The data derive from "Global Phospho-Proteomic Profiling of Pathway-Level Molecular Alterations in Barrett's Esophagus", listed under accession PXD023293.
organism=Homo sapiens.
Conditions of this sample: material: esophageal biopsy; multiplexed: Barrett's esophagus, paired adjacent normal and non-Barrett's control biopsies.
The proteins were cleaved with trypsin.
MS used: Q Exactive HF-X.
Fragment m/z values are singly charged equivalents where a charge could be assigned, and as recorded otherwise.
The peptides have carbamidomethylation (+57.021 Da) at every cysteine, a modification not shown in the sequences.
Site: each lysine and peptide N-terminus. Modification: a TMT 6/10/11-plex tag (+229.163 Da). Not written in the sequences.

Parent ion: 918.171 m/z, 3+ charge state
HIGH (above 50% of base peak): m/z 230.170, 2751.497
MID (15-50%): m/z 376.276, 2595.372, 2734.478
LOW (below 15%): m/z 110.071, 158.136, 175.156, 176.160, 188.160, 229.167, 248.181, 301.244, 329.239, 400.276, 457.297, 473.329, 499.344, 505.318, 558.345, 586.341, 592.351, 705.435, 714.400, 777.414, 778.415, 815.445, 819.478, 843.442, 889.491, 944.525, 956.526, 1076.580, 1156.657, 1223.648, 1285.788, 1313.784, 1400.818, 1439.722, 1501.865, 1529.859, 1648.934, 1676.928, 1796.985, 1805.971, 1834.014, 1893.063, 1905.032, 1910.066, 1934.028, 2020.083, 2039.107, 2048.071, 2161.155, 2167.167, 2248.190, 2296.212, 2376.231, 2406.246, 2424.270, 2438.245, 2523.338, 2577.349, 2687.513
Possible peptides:
- VQEQELKSEFEQNLSEK 0.99
Formula: C112[13C]12H201N26[15N]3O40
Explained intensity: 51%
Protein match: MICOS complex subunit MIC60 (IMMT, Q16891)
Residues: 500-516
Species: Homo sapiens
Precursor neutral mass: 2751.491 Da
Marked peaks:
230.170 tag ion
301.244 a1
329.239 b1
376.276 y1
457.297 b2
505.318 y2
558.345 a3
586.341 b3
592.351 y3
705.435 y4
714.400 b4
815.445 a5
819.478 y5
843.442 b5
956.526 b6
1076.580 y7
1223.648 y8
1285.788 a7
1313.784 b7
1400.818 b8
1439.722 y10
1501.865 a9
1529.859 b9
1648.934 a10
1676.928 b10
1796.985 y11
1805.971 b11
1910.066 y12
1934.028 b12
2020.083 a13
2039.107 y13
2048.071 b13
2161.155 b14
2167.167 y14
2248.190 b15
2296.212 y15
2406.246 y16-H2O
2424.270 y16